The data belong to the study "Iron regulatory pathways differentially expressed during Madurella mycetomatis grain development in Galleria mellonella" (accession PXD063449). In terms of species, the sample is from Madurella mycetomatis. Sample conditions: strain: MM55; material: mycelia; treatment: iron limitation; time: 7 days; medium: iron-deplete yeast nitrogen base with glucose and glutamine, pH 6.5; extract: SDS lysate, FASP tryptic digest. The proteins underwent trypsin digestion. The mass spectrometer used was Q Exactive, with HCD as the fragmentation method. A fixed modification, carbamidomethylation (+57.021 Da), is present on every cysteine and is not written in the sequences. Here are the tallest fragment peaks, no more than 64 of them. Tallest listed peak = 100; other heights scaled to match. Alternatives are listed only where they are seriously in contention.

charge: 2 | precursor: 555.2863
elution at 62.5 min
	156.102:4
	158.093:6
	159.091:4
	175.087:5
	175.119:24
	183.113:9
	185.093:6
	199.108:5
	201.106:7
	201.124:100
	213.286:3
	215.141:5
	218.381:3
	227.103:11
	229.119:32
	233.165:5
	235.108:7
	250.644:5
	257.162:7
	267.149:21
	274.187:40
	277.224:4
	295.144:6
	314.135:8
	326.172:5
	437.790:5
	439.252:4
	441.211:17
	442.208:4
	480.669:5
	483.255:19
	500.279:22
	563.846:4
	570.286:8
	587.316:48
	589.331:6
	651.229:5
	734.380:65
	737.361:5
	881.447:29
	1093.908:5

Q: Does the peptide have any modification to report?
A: No modification to report.

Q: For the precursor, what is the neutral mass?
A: Take the m/z, subtract 1.00728, multiply what remains by 2, and you get 1108.558 Da.

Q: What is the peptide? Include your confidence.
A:
1) DLFFSPEVR	99%

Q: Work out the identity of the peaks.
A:
y1+ 175.119
y2+ 274.187
y4+ 500.279
y4++ 250.644
y5+ 587.316
y6+ 734.380
y7+ 881.447
b2+ 229.119
y1-NH3+ 158.093
y2-NH3+ 257.162
y4-NH3+ 483.255
y5-NH3+ 570.286
a2+ 201.124
int(SP) 185.093
int(PE-CO) 199.108
int(PE) 227.103
int(FS) 235.108
int(FF-CO) 267.149
int(FF) 295.144
int(SPE) 314.135
int(PEV) 326.172

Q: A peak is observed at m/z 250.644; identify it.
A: The ion observed at m/z 250.644 is y4++. It represents the last 4 residues (PEVR), charge 2+.